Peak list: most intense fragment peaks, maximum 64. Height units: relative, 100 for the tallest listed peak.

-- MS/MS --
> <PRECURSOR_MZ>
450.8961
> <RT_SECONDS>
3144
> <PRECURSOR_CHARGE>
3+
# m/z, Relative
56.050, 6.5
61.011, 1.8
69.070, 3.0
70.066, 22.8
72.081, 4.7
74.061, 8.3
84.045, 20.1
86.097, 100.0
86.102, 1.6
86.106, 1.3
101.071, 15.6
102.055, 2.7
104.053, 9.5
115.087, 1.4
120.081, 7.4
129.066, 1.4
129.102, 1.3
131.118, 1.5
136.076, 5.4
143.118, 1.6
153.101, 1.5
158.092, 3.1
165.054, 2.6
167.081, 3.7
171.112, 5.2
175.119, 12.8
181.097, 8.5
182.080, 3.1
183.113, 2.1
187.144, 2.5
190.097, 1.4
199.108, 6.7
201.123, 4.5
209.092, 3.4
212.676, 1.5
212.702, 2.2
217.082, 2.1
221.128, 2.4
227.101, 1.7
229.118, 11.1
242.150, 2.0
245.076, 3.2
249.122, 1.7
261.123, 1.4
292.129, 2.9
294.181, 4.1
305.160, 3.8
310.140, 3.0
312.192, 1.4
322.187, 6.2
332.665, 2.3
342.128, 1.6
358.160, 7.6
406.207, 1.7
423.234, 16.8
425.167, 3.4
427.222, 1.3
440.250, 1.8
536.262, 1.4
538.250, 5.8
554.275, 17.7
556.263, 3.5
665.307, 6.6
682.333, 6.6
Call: IDEPTLQMTFR (confidence 99%)
Theoretical neutral mass: 1349.6649 Da; Precursor mass error: +1.1 ppm; Share of listed intensity explained: 84%; Bond coverage: 8 of 10; Protein match: Large ribosomal subunit assembly factor BipA (bipA, A0A3F3H0F6); Position in protein: 309-319; Organism: Fructobacillus tropaeoli; Observed mass: 1349.666 Da
Peak assignments: 175.119 [y1], 322.187 [y2], 423.234 [y3], 554.275 [y4], 682.333 [y5], 229.118 [b2], 358.160 [b3], 556.263 [b5], 158.092 [y1-NH3], 305.160 [y2-NH3], 406.207 [y3-NH3], 536.262 [y4-H2O], 665.307 [y5-NH3], 332.665 [y5-H2O++], 538.250 [b5-H2O], 201.123 [a2], 171.112 [internal-PT-CO], 181.097 [internal-PT-H2O], 199.108 [internal-PT], 209.092 [internal-EP-H2O], 217.082 [internal-DE-CO], 221.128 [internal-TF-CO], 227.101 [internal-EP], 242.150 [internal-LQ], 245.076 [internal-DE], 249.122 [internal-TF], 294.181 [internal-PTL-H2O], 312.192 [internal-PTL], 342.128 [internal-DEP], 440.250 [internal-PTLQ], 70.066 [P immonium], 74.061 [T immonium], 84.045 [E-H2O immonium], 86.097 [L/I immonium], 101.071 [Q immonium], 102.055 [E immonium], 104.053 [M immonium], 120.081 [F immonium]

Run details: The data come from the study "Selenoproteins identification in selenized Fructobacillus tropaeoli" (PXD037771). Organism: Fructobacillus tropaeoli. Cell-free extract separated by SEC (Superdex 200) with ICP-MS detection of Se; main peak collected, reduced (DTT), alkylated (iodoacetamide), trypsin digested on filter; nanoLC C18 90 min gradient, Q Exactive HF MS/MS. Conditions of this sample: strain: CRL 2034; material: cell-free extract; medium: MRSf; time: 24 h growth; extract: size-exclusion chromatography selenium peak fraction, trypsin digest. Cleavage enzyme: trypsin. The mass spectrometer used was Q Exactive HF, with HCD as the fragmentation method.